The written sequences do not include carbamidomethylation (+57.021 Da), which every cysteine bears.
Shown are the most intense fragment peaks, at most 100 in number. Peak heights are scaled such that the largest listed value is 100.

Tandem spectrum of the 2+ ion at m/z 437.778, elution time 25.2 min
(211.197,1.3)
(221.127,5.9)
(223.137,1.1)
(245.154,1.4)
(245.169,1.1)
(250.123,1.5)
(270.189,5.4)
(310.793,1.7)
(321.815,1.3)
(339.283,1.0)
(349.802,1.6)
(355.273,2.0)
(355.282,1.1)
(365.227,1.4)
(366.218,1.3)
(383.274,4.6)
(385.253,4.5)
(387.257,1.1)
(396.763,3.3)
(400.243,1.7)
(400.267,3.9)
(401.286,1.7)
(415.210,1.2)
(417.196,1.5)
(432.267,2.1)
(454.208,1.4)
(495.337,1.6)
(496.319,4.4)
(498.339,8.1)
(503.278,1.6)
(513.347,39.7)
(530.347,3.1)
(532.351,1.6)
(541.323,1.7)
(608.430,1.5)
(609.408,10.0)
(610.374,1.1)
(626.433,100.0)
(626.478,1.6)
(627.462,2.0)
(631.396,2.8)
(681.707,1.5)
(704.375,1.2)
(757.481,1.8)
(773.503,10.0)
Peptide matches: {"TFLLRPK": "very high"}
Theoretical neutral mass: 873.5436 Da
Intensity explained: 74%
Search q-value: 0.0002
Source protein: Xanthine and CO dehydrogenases maturation factor, XdhC/CoxF family (CCNA_03692, A0A0H3CE19)
Location: 226-232
Observed mass: 873.541 Da
Peptide ends: one end was not made by the enzyme
Residues whose order the peaks leave open: P6-K7
Assignments: {"a2": 221.13, "int(LLR)": 383.27, "y6 2+": 387.26, "y3": 400.27, "y4-H2O": 495.34, "y4-NH3": 496.32, "y4": 513.35, "int(FLLR)": 530.35, "y5-NH3": 609.41, "y5": 626.43, "b5": 631.40, "y6": 773.50}

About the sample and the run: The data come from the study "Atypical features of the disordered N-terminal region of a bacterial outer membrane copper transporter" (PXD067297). Species of origin: Caulobacter vibrioides NA1000. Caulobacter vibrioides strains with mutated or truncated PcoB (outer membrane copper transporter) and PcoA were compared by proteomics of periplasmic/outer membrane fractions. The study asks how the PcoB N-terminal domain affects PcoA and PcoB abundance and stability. Sample conditions: strain: NA1000; medium: PYE. Enzyme: trypsin. Analysis was carried out on timsTOF Pro.